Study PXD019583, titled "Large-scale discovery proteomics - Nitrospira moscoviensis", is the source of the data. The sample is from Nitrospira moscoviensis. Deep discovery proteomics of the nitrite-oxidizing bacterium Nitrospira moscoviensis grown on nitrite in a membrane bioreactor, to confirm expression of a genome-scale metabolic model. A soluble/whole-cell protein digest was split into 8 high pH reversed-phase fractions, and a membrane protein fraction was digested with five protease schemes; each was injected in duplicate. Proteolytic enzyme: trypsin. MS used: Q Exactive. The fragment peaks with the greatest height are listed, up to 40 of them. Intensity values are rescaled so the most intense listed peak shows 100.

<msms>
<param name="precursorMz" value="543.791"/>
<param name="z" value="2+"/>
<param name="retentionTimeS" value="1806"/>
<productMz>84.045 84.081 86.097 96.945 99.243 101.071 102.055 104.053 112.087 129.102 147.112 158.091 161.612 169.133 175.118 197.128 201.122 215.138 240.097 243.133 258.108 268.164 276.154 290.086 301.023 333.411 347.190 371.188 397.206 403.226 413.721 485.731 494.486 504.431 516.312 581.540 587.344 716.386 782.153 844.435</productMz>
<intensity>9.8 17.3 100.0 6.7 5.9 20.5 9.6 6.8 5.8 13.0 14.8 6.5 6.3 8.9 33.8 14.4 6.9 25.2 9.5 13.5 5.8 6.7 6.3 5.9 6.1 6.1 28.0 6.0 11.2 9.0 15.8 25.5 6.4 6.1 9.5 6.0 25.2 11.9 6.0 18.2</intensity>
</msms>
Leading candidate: LEQEALVER (very strong)
PTMs: none
Formula: C46H79N13O17
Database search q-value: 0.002
Source protein: Putative Sodium/calcium antiporter (NITMOv2_3907, A0A0K2GH51)
Location: 160-168
Residues whose order the peaks leave open: L1-E2, V7-E8
Assignments: E-H2O immonium = 84.045, L/I immonium = 86.097, Q immonium = 101.071, E immonium = 102.055, R-NH3 immonium = 112.087, y(1)-NH3 = 158.091, y(1) = 175.118, a(2) = 215.138, int EQ-H2O = 240.097, b(2) = 243.133, int EQ = 258.108, b(3) = 371.188, y(3) = 403.226, y(7)-H2O^2 = 413.721, y(4) = 516.312, y(5) = 587.344, y(6) = 716.386, y(7) = 844.435